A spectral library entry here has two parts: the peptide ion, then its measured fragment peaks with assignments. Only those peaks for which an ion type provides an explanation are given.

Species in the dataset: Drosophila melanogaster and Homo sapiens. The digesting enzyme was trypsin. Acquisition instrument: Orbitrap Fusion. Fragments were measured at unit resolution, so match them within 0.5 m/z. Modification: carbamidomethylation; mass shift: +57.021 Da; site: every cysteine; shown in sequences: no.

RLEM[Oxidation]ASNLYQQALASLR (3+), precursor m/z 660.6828
- 129.14  24 "a1"
- 136.09  100 "imm. Y"
- 375.24  25 "y3"
- 446.20  38 "y4"
- 466.26  53 "b8 2+"
- 559.30  60 "y5"
- 617.23  21 "b5"
- 630.32  81 "y6"
- 631.31  24 "y6 13C"
- 675.79  21 "b11 2+"
- 758.38  79 "y7"
- 759.41  19 "y7 13C"
- 818.31  65 "b7"
- 819.29  30 "b7 13C"
- 886.44  76 "y8"
- 887.46  26 "y8 13C"
- 903.33  26 "b16 2+ or y16-H2O 2+"
- 931.38  80 "b8"
- 932.39  32 "b8 13C"
- 1049.45  21 "y9"
- 1094.43  36 "b9"
Reliability: 0.99

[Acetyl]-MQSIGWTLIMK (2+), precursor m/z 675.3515
- 129.13  36 "y1-H2O"
- 147.03  35 "y1"
- 174.00  40 "b1"
- 278.14  25 "y2"
- 302.05  44 "b2"
- 371.10  71 "b3-H2O"
- 373.23  25 "y3-H2O"
- 389.13  29 "b3"
- 391.20  22 "y3"
- 484.12  23 "b4-H2O"
- 579.95  25 "y10-H2O 2+"
- 588.72  35 "y10 2+"
- 791.32  28 "y6"
- 848.36  100 "y7"
- 849.34  29 "y7 13C"
- 1048.45  25 "y9"
Reliability: 0.99

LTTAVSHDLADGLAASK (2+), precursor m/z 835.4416
- 129.12  63 "y1-H2O"
- 147.07  39 "y1"
- 216.12  27 "y2-H2O"
- 234.17  91 "y2"
- 298.14  44 "b3-H2O"
- 305.17  49 "y3"
- 369.19  55 "b4-H2O"
- 376.17  44 "y4"
- 387.20  32 "b4"
- 546.36  87 "y6"
- 549.34  26 "y11 2+"
- 563.21  29 "b11 2+"
- 591.40  28 "b12 2+"
- 592.96  50 "y12 2+"
- 677.86  43 "y14 2+"
- 728.45  64 "y15 2+"
- 732.31  34 "y8"
- 825.30  30 "b8"
- 826.56  100 "parent-H2O 2+"
- 845.36  26 "y9"
- 938.50  26 "b9"
- 960.39  52 "y10"
- 1097.47  52 "y11"
- 1124.42  30 "b11"
- 1181.50  26 "b12"
- 1184.48  61 "y12"
Reliability: 0.99

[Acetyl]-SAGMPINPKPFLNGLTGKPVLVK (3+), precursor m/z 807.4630
- 129.09  11 "y1-H2O"
- 147.06  9 "y1"
- 183.12  23 "b2-H2O"
- 201.07  9 "b2"
- 258.08  100 "b3"
- 389.12  7 "b4"
- 421.30  5 "y8 2+"
- 555.33  16 "y5"
- 556.33  5 "y5 13C"
- 678.33  48 "y19 3+"
- 721.82  5 "y20 3+"
- 740.50  11 "y7"
- 764.41  5 "y22 3+"
- 841.47  12 "y8"
- 842.47  6 "y8 13C"
- 854.61  25 "y16 2+"
- 911.72  14 "y17 2+"
- 968.32  7 "y18 2+"
- 1011.57  5 "y10"
- 1016.78  93 "y19 2+"
- 1110.76  5 "y21 2+"
Reliability: 0.99